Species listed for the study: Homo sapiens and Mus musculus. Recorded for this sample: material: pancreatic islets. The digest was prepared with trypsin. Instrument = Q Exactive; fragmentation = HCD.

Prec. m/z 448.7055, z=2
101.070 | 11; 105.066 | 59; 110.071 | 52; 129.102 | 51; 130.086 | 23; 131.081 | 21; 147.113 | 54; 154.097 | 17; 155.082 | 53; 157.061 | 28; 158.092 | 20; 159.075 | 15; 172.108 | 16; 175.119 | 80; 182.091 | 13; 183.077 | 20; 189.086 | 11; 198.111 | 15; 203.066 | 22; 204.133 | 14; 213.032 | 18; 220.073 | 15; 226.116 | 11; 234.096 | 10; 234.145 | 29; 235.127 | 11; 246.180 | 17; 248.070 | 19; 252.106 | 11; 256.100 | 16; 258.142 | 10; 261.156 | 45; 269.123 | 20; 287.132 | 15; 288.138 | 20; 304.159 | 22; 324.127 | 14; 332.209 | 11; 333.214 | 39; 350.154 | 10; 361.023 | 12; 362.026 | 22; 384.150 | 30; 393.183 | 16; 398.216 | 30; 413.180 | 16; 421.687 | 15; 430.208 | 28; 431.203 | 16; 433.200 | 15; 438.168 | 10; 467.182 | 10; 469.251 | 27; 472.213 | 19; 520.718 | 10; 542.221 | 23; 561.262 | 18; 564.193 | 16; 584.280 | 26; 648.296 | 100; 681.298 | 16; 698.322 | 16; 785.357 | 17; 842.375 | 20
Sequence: HEC(cam)HVSK
Assignment confidence: 90%
Theoretical neutral mass: 895.3970 Da
Backbone bonds with an ion: 3 of 6
Order not shown by the fragments: H1-H4
Interpreted peaks:
147.113,y1
110.071,immonium H
129.102,y1-H2O
333.214,y3
234.145,y2
130.086,y1-NH3
564.193,b4
Likely also present: QASDTGSNDAHNK [z=3] - y2 261.156, y3 398.216, y4 469.251, y5 584.280, y6 698.322, y7 785.357, y8 842.375